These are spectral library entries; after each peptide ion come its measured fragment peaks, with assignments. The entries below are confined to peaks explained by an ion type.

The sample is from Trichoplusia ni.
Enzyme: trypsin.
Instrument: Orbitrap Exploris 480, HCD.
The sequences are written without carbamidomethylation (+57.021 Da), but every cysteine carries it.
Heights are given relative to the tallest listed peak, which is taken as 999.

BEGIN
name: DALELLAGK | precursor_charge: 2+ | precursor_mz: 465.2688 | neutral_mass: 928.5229
129.102/95 <y1-H2O>
147.113/143 <y1>
159.076/999 <a2>
187.071/474 <b2>
204.134/332 <y2>
215.139/213 <internal LE-CO>
227.176/72 <internal LL>
243.134/383 <internal LE>
275.171/580 <y3>
300.157/108 <b3>
356.219/291 <internal LEL>
388.255/348 <y4>
427.255/91 <internal ALEL>
501.339/504 <y5>
612.371/161 <y6-H2O>
630.382/587 <y6>
743.464/412 <y7>
END
Confidence: 99%

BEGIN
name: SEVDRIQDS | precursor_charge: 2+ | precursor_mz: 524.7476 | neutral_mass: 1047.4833
189.087/993 <a2>
203.066/85 <y2-H2O>
217.082/731 <b2>
221.076/188 <y2>
331.126/56 <y3-H2O>
371.205/42 <internal VDR>
513.278/72 <internal DRIQ>
587.278/146 <b5>
618.320/100 <y5>
672.368/84 <a6>
700.362/92 <b6>
716.321/76 <y6-NH3>
733.347/483 <y6>
800.428/90 <a7>
814.400/61 <y7-H2O>
815.394/123 <y7-NH3>
828.420/173 <b7>
832.416/999 <y7>
943.444/129 <b8>
END
Confidence: 99%

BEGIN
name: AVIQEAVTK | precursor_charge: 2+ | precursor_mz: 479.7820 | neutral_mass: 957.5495
129.102/98 <y1-H2O>
143.118/999 <a2>
147.113/88 <y1>
171.113/457 <b2>
242.149/169 <internal IQ>
248.159/232 <y2>
329.147/129 <internal QEA>
347.230/101 <y3>
442.231/145 <internal IQEA>
547.309/374 <y5>
657.355/142 <y6-H2O>
658.344/305 <y6-NH3>
675.364/551 <y6>
788.451/554 <y7>
END
Confidence: 99%